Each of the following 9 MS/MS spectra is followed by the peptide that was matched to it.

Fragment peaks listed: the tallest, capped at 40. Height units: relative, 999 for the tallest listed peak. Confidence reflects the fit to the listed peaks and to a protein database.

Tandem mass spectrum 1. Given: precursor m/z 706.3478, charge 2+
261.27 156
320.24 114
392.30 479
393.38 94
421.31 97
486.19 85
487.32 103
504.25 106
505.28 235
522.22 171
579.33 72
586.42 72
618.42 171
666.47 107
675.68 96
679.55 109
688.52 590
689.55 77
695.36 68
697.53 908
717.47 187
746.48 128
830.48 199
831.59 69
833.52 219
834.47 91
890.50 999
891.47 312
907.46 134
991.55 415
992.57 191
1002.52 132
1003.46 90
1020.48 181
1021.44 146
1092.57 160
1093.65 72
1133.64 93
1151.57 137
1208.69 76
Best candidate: FGDTTGSQLIMGGK [confident, 99%]
Theoretical neutral mass: 1410.6813 Da; Share of listed intensity explained: 79%; Order taken from the database: F1-D3, G13-K14
Fragment matches:
261.27 → y3
320.24 → b3
392.30 → y4
393.38 → y4 isotope
421.31 → b4
487.32 → y5-H2O
504.25 → b5-H2O
505.28 → y5
522.22 → b5
579.33 → b6
618.42 → y6
697.53 → precursor-H2O++
746.48 → y7
833.52 → y8
834.47 → y8 isotope
890.50 → y9
891.47 → y9 isotope
907.46 → b9
991.55 → y10
992.57 → y10 isotope
1002.52 → b10-H2O
1003.46 → b10-H2O isotope
1020.48 → b10
1021.44 → b10 isotope
1092.57 → y11
1093.65 → y11 isotope
1133.64 → b11-H2O
1151.57 → b11
1208.69 → b12

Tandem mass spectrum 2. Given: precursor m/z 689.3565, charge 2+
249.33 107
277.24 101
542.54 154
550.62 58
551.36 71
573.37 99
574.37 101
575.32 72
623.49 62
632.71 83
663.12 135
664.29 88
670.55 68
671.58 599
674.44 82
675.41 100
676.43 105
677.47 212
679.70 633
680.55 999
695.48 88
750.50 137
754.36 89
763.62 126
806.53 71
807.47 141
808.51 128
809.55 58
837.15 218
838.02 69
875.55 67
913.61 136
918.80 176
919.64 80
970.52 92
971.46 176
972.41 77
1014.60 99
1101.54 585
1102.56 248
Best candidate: IYSTYNSFAAIK [probable, 90%]
Theoretical neutral mass: 1376.6976 Da; Share of listed intensity explained: 39%; Order taken from the database: I1-Y2, N6-K12
Fragment matches:
249.33 → a2
277.24 → b2
542.54 → y10-H2O++
551.36 → y10++
680.55 → precursor-H2O++
750.50 → y7
913.61 → y8
1014.60 → y9
1101.54 → y10
1102.56 → y10 isotope

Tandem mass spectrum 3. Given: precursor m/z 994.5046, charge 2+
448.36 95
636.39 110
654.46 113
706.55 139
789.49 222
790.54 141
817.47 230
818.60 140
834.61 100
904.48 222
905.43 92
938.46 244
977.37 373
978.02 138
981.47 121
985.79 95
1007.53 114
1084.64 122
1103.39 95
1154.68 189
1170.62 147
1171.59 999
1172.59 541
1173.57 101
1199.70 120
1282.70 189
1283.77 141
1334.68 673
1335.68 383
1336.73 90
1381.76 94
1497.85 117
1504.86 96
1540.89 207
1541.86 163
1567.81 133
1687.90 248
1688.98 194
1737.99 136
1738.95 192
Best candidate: IHGLADVQFGEMLEFPGK [confident, 99%]
Theoretical neutral mass: 1986.9873 Da; Share of listed intensity explained: 32%; Order taken from the database: I1-H2, G3-L4, A5-D6, G10-E14, P16-K18
Fragment matches:
448.36 → y4
706.55 → b7
817.47 → b8-NH3
818.60 → b8-NH3 isotope
834.61 → b8
985.79 → precursor-H2O++
1007.53 → y9
1154.68 → y10
1282.70 → y11
1283.77 → y11 isotope
1381.76 → y12
1540.89 → b14
1541.86 → b14 isotope
1567.81 → y14
1687.90 → b15
1688.98 → b15 isotope
1737.99 → y16

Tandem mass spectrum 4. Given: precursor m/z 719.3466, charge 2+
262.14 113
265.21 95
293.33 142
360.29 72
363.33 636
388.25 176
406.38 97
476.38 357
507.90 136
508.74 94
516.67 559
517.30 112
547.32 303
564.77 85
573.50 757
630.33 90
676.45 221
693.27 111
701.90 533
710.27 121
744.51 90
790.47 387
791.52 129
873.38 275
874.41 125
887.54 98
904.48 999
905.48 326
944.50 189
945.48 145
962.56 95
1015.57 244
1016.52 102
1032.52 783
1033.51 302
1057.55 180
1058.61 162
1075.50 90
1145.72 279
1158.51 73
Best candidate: EYIQNNEALTDK [confident, 99%]
Theoretical neutral mass: 1436.6783 Da; Share of listed intensity explained: 87%; Order taken from the database: E1-Y2, D11-K12
Fragment matches:
262.14 → y2
265.21 → a2
293.33 → b2
363.33 → y3
388.25 → b3-H2O
406.38 → b3
476.38 → y4
507.90 → y9-H2O++
516.67 → y9++
517.30 → b4-NH3
547.32 → y5
573.50 → y10++
630.33 → b5-H2O
676.45 → y6
710.27 → precursor-H2O++
744.51 → b6-H2O
790.47 → y7
791.52 → y7 isotope
873.38 → b7-H2O
887.54 → y8-NH3
904.48 → y8
905.48 → y8 isotope
944.50 → b8-H2O
962.56 → b8
1015.57 → y9-NH3
1016.52 → y9-NH3 isotope
1032.52 → y9
1033.51 → y9 isotope
1057.55 → b9-H2O
1075.50 → b9
1145.72 → y10
1158.51 → b10-H2O

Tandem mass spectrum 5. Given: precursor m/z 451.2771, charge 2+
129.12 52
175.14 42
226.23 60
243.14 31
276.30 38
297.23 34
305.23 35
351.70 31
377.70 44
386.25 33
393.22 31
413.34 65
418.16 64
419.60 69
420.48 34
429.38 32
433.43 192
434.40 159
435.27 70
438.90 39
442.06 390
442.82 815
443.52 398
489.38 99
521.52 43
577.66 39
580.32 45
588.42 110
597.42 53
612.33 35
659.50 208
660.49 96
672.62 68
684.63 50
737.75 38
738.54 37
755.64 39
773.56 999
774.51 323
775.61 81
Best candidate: KNAVALSAK [confident, 99%]
Theoretical neutral mass: 900.5393 Da; Share of listed intensity explained: 50%; Order taken from the database: A5-L6, S7-K9
Fragment matches:
129.12 → y1-H2O
226.23 → b2-NH3
243.14 → b2
297.23 → b3-NH3
305.23 → y3
413.34 → b4
442.06 → precursor-H2O++
489.38 → y5
588.42 → y6
597.42 → b6
659.50 → y7
660.49 → y7 isotope
773.56 → y8
774.51 → y8 isotope

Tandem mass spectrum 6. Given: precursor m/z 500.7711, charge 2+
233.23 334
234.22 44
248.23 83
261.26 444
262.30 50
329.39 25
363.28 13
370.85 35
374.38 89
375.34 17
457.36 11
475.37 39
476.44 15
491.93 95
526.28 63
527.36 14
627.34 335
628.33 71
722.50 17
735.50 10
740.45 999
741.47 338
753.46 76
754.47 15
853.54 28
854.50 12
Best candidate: FLITYDTK [confident, 99%]
Theoretical neutral mass: 999.5277 Da; Share of listed intensity explained: 96%; Order taken from the database: none
Fragment matches:
233.23 → a2
248.23 → y2
261.26 → b2
363.28 → y3
370.85 → y6++
374.38 → b3
375.34 → b3 isotope
457.36 → b4-H2O
475.37 → b4
476.44 → b4 isotope
491.93 → precursor-H2O++
526.28 → y4
527.36 → y4 isotope
627.34 → y5
628.33 → y5 isotope
740.45 → y6
741.47 → y6 isotope
753.46 → b6
754.47 → b6 isotope
853.54 → y7
854.50 → b7

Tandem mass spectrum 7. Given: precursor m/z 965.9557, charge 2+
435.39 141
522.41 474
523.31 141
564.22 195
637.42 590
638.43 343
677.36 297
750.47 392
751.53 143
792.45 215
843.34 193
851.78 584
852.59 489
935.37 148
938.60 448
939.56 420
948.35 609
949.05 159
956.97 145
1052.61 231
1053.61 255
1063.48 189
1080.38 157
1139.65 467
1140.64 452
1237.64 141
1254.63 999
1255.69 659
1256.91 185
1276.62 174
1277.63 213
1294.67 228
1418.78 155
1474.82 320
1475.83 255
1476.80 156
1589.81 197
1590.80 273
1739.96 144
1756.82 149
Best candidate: DLLDGYDSNSTLDSFIR [confident, 99%]
Theoretical neutral mass: 1929.8956 Da; Share of listed intensity explained: 64%; Order taken from the database: D1-L3, G5-Y6, S10-T11, F15-I16
Fragment matches:
435.39 → y3
522.41 → y4
523.31 → y4 isotope
637.42 → y5
677.36 → b6
750.47 → y6
751.53 → y6 isotope
792.45 → b7
851.78 → y15++ or y7
938.60 → y8
956.97 → precursor-H2O++
1052.61 → y9
1063.48 → b10-NH3
1139.65 → y10
1237.64 → y11-NH3
1254.63 → y11
1255.69 → y11 isotope
1276.62 → b12-H2O
1277.63 → b12-NH3
1294.67 → b12
1474.82 → y13
1475.83 → y13 isotope
1589.81 → y14
1756.82 → b16

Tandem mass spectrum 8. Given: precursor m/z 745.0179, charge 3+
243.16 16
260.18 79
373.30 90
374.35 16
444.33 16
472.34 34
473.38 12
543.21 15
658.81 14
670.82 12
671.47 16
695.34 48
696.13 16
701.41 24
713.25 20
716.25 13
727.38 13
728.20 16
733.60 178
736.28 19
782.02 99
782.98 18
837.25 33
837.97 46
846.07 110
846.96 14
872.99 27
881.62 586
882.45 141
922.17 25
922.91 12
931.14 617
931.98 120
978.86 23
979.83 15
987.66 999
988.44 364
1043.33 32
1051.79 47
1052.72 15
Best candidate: MQLVAQSSEQQATDNDDKPK [probable, 90%]
Theoretical neutral mass: 2232.0328 Da; Share of listed intensity explained: 68%; Order taken from the database: S7-K20
Fragment matches:
260.18 → b2
373.30 → b3
374.35 → b3 isotope
472.34 → b4
473.38 → b4 isotope
671.47 → b6
782.02 → y14++
846.07 → y15++
881.62 → y16++
922.17 → y17-H2O++
931.14 → y17++
987.66 → y18++
1051.79 → y19++

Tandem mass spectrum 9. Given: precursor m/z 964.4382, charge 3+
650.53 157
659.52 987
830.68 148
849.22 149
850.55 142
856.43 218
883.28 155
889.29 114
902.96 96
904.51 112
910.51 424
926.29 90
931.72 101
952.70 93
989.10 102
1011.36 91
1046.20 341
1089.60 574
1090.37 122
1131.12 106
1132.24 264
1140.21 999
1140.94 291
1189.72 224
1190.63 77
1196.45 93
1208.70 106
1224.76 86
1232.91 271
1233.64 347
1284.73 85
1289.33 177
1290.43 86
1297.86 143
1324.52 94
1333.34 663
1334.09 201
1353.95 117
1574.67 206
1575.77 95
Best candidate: LIAESVTSNDSDGDGIPNDKDTSNANNK [probable, 90%]
Theoretical neutral mass: 2890.3064 Da; Share of listed intensity explained: 57%; Order taken from the database: S11-D12, G13-I16, P17-K28
Fragment matches:
659.52 → y12++ or y19+++
830.68 → y16++
889.29 → y26+++
931.72 → y18++
989.10 → y19++
1046.20 → y20++
1089.60 → y21++
1131.12 → y22-H2O++
1140.21 → y22++
1189.72 → y23++
1232.91 → y24++
1297.86 → y25++
1333.34 → y26++
1574.67 → b16
1575.77 → b16 isotope

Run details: Species listed for the study: Bathymodiolus thermophilus and Bathymodiolus azoricus. Conditions of this sample: material: gill tissue. enzyme=trypsin. Fragment m/z values are accurate only to about 0.5.